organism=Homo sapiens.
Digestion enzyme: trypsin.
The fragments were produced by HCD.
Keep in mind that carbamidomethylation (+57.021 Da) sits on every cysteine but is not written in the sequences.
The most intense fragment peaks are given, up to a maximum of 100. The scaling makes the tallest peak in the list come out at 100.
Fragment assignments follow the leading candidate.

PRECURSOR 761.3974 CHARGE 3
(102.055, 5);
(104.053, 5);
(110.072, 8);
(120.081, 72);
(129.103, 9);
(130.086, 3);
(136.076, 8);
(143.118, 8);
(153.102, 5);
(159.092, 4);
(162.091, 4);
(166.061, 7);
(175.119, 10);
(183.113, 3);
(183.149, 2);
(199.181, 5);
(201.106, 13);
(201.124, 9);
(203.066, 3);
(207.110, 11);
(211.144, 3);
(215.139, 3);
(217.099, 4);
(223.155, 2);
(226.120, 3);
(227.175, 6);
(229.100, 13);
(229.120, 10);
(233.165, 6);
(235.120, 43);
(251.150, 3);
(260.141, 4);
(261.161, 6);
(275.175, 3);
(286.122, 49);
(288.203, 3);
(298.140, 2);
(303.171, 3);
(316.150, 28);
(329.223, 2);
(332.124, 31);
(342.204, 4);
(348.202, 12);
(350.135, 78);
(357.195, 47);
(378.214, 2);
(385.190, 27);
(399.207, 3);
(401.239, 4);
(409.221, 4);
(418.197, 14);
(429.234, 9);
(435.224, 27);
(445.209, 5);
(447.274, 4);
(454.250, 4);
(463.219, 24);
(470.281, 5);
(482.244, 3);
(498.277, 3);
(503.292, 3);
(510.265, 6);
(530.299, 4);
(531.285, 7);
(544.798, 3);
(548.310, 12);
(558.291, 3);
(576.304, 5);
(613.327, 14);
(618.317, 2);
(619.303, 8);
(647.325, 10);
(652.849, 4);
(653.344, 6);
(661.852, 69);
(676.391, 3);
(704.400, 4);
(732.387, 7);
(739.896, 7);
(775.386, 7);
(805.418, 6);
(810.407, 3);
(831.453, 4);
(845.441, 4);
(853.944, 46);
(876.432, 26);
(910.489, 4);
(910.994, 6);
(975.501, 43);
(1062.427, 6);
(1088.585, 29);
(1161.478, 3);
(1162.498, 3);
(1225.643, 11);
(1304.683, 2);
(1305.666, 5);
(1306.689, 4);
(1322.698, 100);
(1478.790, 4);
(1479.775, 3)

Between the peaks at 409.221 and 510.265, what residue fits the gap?
Observed 101.044, residue mass 101.048, matched to threonine (T).

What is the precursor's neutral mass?
With 1.00728 as the proton mass, (m/z − 1.00728) × 3 = 2281.170 Da.

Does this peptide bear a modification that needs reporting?
No, none.

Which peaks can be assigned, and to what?
y1 175.119, y3 409.221, y4 510.265, y5 647.325, y6 775.386, y7 876.432, y8 975.501, y9 1088.585, y9²⁺ 544.798, y10 1225.643, y10²⁺ 613.327, y11 1322.698, y11²⁺ 661.852, y13 1478.790, y13²⁺ 739.896, y14²⁺ 805.418, y15²⁺ 853.944, y16²⁺ 910.489, b3 350.135, b4 463.219, b5 576.304, y11-H2O 1304.683, y11-NH3 1305.666, y11-H2O²⁺ 652.849, y11-NH3²⁺ 653.344, b2-H2O 217.099, b3-H2O 332.124, b4-H2O 445.209, b5-H2O 558.291, a2 207.110, a4 435.224, a5 548.310, VT-H2O internal 183.113, LP-CO internal 183.149, LL-CO internal 199.181, PM-CO internal 201.106, VT internal 201.124, SD internal 203.066, LP internal 211.144, HI-CO internal 223.155, LL internal 227.175, PM internal 229.100, DL internal 229.120, PH internal 235.120, HI internal 251.150, PMG internal 286.122, SDL-H2O internal 298.140, SDL internal 316.150, DLL internal 342.204, PHI internal 348.202, PMGV internal 385.190, LPMG internal 399.207, SDLL internal 429.234, VPHI internal 447.274, PMGVP internal 482.244, PMGVPH internal 619.303, immonium M 104.053, immonium H 110.072, immonium F 120.081, y16²⁺ isotope 910.994

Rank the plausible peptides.
  FSDLLPMGVPHIVTQHTSFR [99%]

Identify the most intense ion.
At m/z 1322.698: y11, corresponding to the last 11 residues (PHIVTQHTSFR), charge 1+.